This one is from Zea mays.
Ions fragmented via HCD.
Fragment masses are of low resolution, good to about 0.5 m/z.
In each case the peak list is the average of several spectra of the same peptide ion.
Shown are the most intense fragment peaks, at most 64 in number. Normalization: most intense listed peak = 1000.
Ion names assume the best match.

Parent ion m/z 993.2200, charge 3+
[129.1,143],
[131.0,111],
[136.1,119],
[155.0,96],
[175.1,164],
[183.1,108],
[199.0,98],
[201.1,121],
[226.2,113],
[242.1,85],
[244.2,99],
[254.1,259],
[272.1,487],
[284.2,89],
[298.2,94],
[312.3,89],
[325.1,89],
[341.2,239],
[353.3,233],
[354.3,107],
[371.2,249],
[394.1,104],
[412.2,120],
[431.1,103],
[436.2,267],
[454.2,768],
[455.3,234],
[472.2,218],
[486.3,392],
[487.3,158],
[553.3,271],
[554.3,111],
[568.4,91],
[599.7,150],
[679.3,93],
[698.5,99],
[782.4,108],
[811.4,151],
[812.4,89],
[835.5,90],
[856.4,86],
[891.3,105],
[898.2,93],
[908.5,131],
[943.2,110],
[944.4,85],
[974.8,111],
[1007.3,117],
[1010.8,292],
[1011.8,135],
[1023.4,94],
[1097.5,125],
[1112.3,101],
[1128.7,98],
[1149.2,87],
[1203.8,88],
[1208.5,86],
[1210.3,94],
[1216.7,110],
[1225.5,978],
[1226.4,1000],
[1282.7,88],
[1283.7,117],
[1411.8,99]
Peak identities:
- 175.1: y1 +R
- 486.3: y4 +PTI
- 698.5: y6 +VI
- 811.4: y7 +I
- 1283.7: y11
- 1411.8: y12 +K
- 1010.8: y18^2
- 1225.5: y23^2
- 129.1: b2 +AG
- 371.2: y3-18
- 908.5: y8-18
- 412.2: b5-18
- 487.3: y4 iso1
- 812.4: y7 iso1
Possible peptides:
* AGTVTVPGSSTPSTPLLKDELDIVIPTIR (confidence 0.90)
Calculated monoisotopic mass: 2976.6383 Da
Matched intensity: 28%
Protein match: Probable UDP-arabinopyranose mutase 1 (UPTG, P80607)
Location: 2-30
Residues whose order the peaks leave open: A1-G2, T3-V6, P7-T11, P12-L17, D19-D22, V24-I25, P26-I28